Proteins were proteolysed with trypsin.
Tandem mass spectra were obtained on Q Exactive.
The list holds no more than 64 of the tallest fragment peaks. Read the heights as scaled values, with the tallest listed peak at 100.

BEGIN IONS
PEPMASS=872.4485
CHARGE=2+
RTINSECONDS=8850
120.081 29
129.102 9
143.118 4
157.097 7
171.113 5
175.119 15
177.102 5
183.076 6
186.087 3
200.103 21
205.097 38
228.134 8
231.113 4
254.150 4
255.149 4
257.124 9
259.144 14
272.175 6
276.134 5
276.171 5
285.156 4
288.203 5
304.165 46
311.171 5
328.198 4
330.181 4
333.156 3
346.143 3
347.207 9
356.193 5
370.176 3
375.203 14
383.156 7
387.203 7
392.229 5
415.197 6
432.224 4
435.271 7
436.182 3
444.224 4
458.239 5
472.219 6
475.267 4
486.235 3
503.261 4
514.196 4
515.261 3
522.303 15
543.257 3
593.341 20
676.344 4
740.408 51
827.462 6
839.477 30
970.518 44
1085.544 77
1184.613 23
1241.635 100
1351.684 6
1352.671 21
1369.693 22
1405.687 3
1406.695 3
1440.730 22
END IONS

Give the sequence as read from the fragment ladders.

Precursor: m/z 872.4485; charge: 2+; neutral mass: 1742.882 Da.

Take water plus a proton (19.018) as the start and read the y series from the C-terminus:
y1 175.119: +156.101 = R
y2 288.203: +113.084 = L/I
y3 435.271: +147.068 = F
y4 522.303: +87.032 = S
y5 593.341: +71.038 = A
y6 740.408: +147.067 = F
y7 839.477: +99.069 = V
y8 970.518: +131.041 = M
y9 1085.544: +115.026 = D
y10 1184.613: +99.069 = V
y11 1241.635: +57.022 = G
y12 1369.693: +128.058 = Q
y13 1440.730: +71.037 = A
Step from the final y ion to the whole peptide (MH+): 303.16 = a gap that could be F + R

b ions in order from the N-terminus, measured from a proton (1.007):
b2 205.097: +204.090 = a gap that could be F + G
b3 304.165: +99.068 = V
b4 375.203: +71.038 = A
b5 503.261: +128.058 = Q

That gives [gap 204.090]VAQGVDMVFASFLR; these steps do not settle the rest. L = Leu or Ile.

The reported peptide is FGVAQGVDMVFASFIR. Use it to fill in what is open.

- FG: calculated 204.090, observed 204.090
Peptide mass: 1742.881 Da (calculated).

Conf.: 0.99
Peak identities: [(1241.635, "y_11"), (1085.544, "y_9"), (740.408, "y_6"), (304.165, "b_3"), (970.518, "y_8"), (205.097, "b_2"), (839.477, "y_7"), (120.081, "imm(F)"), (1184.613, "y_10"), (1369.693, "y_12"), (1440.730, "y_13"), (1352.671, "y_12-NH3"), (200.103, "int(AQ)"), (593.341, "y_5"), (175.119, "y_1"), (522.303, "y_4"), (375.203, "b_4"), (347.207, "a_4"), (129.102, "int(GV-CO)"), (257.124, "int(AQG)"), (228.134, "int(GVA)"), (435.271, "y_3"), (157.097, "int(GV)"), (1351.684, "y_12-H2O"), (356.193, "int(GVAQ)"), (177.102, "a_2"), (276.171, "a_3"), (288.203, "y_2"), (171.113, "int(VA)"), (676.344, "y_12-H2O++"), (503.261, "b_5"), (285.156, "int(QGV)"), (143.118, "int(VA-CO)"), (475.267, "a_5"), (346.143, "int(VDM)"), (543.257, "b_6-NH3"), (186.087, "int(QG)"), (486.235, "b_5-NH3")]